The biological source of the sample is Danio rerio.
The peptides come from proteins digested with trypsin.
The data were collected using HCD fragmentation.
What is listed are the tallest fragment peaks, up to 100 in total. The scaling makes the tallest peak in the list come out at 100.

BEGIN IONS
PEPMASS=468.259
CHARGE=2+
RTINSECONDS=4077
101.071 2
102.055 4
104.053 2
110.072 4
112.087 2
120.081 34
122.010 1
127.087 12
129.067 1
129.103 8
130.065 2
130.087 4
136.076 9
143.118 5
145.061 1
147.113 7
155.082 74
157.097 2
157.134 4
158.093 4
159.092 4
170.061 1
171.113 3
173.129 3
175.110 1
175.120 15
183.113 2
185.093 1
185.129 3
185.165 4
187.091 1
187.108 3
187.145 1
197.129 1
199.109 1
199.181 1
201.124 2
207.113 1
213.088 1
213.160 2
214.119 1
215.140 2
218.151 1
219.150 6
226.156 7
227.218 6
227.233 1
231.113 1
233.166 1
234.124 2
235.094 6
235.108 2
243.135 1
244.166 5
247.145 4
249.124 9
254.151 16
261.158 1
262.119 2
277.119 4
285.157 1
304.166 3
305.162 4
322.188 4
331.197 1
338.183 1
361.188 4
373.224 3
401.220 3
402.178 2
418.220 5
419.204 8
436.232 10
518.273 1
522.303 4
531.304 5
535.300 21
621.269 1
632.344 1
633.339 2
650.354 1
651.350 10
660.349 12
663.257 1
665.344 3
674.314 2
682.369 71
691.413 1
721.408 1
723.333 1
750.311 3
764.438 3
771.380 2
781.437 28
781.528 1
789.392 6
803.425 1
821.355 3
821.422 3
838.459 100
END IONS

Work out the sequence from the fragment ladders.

The 2+ precursor at m/z 468.259 corresponds to a neutral mass of 934.503 Da.

Reading from the C-terminal end, the y series starts at water plus a proton (19.018):
y1 175.120: +156.102 = R
y2 322.188: +147.068 = F
y3 436.232: +114.044 = N
y4 535.300: +99.068 = V
y5 682.369: +147.069 = F
y6 781.437: +99.068 = V
y7 838.459: +57.022 = G
MH+ - last y ion: 97.05 = P

b series read N-terminus first; origin at a proton (1.007):
b2 155.082: +154.075 = a gap that fits G + P (order open)
b3 254.151: +99.069 = V
b4 401.220: +147.069 = F

matched_peptide = PGVFVNFR; calculated_mass = 934.502 Da.

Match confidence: 99%
What each peak is: imm. R-NH3 = 112.087, imm. F = 120.081, a2 = 127.087, internal GV-CO = 129.103, b2 = 155.082, internal GV = 157.097, y1-NH3 = 158.093, y1 = 175.120, internal VN = 214.119, internal VF-CO = 219.150, a3 = 226.156, internal NF-CO = 234.124, internal VF = 247.145, b3 = 254.151, internal NF = 262.119, internal GVF = 304.166, y2-NH3 = 305.162, y2 = 322.188, internal FVN = 361.188, a4 = 373.224, b4 = 401.220, y3-H2O = 418.220, y3-NH3 = 419.204, y3 = 436.232, y4-NH3 = 518.273, y4 = 535.300, y5-NH3 = 665.344, y5 = 682.369, y6 = 781.437, y7 = 838.459